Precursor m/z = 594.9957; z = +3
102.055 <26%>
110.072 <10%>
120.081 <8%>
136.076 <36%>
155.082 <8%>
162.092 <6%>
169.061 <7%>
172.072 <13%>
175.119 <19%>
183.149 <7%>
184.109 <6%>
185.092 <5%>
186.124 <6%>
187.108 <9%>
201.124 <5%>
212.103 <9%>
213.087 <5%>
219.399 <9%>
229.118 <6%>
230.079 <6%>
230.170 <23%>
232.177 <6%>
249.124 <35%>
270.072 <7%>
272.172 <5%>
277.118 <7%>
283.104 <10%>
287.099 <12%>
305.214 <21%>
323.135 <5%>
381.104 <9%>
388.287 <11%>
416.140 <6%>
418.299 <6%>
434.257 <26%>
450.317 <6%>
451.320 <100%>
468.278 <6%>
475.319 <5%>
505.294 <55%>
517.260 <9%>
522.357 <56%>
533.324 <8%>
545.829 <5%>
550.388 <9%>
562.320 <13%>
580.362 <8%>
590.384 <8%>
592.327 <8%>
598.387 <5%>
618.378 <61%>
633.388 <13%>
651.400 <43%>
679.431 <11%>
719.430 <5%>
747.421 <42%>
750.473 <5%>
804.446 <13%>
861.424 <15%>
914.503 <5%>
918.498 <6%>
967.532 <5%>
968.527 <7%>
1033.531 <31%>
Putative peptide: [TMTpro]-EALEGNDVEAK[TMTpro]
Est. probability: 0.99
Next best: -
Mods: a TMTpro tag on the N-terminus and a TMTpro tag on K11 | Share of listed intensity explained: 55% | Bond coverage: 9 of 10 | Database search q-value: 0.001 | Measured neutral mass: 1781.965 Da | Order not shown by the fragments: N6-D7
Peak identities: 451.320 is y1+, 618.378 is b3+, 522.357 is y2+, 505.294 is b2+, 651.400 is y3+, 747.421 is b4+, 102.055 is Imm-E, 434.257 is b1+, 305.214 is tag ion, 633.388 is y3-H2O+, 804.446 is b5+, 172.072 is internal-GN, 287.099 is internal-GND, 590.384 is a3+, 229.118 is internal-VE, 416.140 is internal-EGND, 230.079 is internal-ND, 719.430 is a4+, 750.473 is y4+, 201.124 is internal-VE-CO

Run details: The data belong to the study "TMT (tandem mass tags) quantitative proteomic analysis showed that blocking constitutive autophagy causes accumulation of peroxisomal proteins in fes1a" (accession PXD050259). Sample source (organism): Arabidopsis thaliana. Conditions of this sample: material: seedlings; medium: MS solid medium. Digestion: trypsin. The peptide ions were fragmented by HCD; the mass spectrometer was Q Exactive HF.